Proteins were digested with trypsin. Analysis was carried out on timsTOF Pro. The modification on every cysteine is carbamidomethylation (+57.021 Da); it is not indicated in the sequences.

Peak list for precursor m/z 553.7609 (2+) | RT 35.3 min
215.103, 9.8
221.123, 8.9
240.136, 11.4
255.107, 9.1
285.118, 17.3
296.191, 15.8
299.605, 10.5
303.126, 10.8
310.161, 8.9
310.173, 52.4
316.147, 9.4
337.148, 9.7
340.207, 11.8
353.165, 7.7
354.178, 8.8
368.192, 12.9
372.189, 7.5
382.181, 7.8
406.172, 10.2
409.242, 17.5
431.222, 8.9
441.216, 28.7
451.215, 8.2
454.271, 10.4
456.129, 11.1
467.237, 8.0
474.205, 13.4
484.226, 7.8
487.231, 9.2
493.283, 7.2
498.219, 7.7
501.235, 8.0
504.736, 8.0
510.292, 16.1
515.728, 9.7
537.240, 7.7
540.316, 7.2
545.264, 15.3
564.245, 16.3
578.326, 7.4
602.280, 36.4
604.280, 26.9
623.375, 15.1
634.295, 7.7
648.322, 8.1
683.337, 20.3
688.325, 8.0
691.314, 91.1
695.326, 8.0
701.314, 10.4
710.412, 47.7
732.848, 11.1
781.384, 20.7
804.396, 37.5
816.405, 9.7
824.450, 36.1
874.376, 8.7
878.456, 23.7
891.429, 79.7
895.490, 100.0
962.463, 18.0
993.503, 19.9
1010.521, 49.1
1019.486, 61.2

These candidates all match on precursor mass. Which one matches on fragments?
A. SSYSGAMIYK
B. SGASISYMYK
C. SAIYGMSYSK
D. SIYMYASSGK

Option B: SGASISYMYK. For the b and y ions, the match counts are 2 for A, 9 for B, 1 for C and 1 for D.

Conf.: 99%
Fragment annotation: b(4)-H2O at 285.12; b(4) at 303.13; y(2) at 310.17; y(3) at 441.22; y(9)-H2O^2 at 501.24; y(4) at 604.28; y(5) at 691.31; y(6) at 804.40; y(7) at 891.43; y(8) at 962.46; y(9) at 1019.49